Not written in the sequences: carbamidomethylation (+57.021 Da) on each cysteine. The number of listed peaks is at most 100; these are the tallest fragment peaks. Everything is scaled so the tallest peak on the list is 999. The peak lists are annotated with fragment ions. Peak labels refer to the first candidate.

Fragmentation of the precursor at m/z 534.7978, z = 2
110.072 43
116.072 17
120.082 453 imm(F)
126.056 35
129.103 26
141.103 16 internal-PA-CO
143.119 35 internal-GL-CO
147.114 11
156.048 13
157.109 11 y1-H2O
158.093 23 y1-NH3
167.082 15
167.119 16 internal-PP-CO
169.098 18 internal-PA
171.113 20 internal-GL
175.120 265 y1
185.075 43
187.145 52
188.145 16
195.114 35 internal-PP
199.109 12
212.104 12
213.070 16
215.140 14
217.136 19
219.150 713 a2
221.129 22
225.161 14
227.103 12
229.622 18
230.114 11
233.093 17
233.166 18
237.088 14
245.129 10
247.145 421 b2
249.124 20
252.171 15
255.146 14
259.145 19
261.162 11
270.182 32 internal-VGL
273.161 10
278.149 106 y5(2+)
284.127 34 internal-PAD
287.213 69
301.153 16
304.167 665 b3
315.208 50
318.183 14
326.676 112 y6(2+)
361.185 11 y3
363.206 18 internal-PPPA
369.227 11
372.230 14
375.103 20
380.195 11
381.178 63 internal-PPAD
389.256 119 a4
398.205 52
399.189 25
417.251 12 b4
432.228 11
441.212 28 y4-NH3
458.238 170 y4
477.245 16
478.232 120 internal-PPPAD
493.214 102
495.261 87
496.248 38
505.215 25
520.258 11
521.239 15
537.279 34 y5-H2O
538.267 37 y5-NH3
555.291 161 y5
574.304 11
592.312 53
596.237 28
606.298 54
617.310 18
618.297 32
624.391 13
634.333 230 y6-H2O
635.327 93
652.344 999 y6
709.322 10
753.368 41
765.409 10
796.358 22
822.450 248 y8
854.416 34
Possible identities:
* FVGLPPPADR, probability 0.99
Modifications: none
Mass error: +4.4 ppm
Explained intensity: 77%
Bond coverage: 7 of 9
Taxon: Homo sapiens
Observed mass: 1067.581 Da
Order not shown by the fragments: F1-V2, A8-D9

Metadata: Taxon: Homo sapiens. Peptides were fragmented with HCD.